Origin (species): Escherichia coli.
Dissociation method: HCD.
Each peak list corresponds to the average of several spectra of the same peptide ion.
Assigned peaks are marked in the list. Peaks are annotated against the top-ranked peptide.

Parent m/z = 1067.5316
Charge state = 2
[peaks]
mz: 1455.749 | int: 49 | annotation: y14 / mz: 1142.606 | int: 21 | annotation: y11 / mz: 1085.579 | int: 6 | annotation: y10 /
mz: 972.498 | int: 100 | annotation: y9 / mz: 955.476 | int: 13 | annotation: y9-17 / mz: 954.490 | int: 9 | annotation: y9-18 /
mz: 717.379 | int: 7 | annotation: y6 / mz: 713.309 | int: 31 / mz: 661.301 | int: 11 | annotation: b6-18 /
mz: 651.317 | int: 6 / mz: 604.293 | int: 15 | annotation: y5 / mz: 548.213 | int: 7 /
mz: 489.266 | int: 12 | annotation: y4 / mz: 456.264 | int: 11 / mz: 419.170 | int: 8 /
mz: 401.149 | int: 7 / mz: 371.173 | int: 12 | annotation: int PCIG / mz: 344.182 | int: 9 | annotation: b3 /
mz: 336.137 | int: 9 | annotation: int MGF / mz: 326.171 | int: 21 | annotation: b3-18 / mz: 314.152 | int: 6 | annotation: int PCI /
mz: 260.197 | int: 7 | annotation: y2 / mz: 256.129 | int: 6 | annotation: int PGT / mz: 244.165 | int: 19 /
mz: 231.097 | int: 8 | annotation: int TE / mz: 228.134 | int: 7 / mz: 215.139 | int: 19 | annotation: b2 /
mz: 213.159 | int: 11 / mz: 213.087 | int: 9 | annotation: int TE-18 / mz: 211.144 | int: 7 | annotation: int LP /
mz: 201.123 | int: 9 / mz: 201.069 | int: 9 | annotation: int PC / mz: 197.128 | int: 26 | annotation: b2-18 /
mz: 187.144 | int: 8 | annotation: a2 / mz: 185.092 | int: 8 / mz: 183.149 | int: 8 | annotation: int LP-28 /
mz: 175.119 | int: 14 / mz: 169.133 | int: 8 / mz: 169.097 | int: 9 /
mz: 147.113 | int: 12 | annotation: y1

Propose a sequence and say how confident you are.
LTEMGFPCIGLPGTIDNDIK - 99%

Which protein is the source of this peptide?
ATP-dependent 6-phosphofructokinase isozyme 1 (pfkA, P0A796), residues 113 to 132.